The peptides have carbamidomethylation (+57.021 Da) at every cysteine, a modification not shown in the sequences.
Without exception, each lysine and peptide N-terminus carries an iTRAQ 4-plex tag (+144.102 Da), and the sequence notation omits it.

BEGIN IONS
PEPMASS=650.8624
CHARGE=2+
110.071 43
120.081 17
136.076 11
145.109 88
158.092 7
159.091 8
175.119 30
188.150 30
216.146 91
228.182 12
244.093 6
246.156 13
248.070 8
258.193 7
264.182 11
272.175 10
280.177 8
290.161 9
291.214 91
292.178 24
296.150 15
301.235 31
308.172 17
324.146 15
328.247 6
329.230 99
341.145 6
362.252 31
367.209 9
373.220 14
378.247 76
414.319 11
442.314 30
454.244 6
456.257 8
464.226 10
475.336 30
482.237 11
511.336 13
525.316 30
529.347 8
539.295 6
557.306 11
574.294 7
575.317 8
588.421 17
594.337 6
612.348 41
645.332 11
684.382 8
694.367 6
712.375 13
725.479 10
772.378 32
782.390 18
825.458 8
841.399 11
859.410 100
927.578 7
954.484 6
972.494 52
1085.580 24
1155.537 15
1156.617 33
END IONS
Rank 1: AIISCSFSK (prob. 0.99)
Molecular formula: C52[13C]6H97N13[15N]2O16S
Calculated mass: 1299.7100 Da
Error: +0.2 ppm
Matched intensity: 62%
Bonds covered: 8 of 8
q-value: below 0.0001
Precursor neutral mass: 1299.710 Da
Peak labels:
* 291.214 = y1 +K
* 378.247 = y2 +S
* 525.316 = y3 +F
* 612.348 = y4 +S
* 772.378 = y5 +C
* 859.410 = y6 +S
* 972.494 = y7 +I
* 1085.580 = y8 +I
* 216.146 = b1 +A
* 329.230 = b2 +I
* 442.314 = b3 +I
* 529.347 = b4 +S
* 594.337 = y4-H2O
* 841.399 = y6-H2O
* 954.484 = y7-H2O
* 511.336 = b4-H2O
* 188.150 = a1
* 301.235 = a2
* 414.319 = a3
* 248.070 = SC internal
* 120.081 = F immonium
* 145.109 = tag ion

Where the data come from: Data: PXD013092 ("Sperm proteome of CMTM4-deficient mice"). In terms of species, the sample is from Mus musculus. Sample details: material: sperm; itraq mix: Cmtm4 knockout and wild type. For digestion, trypsin was used. Acquisition instrument: Q Exactive.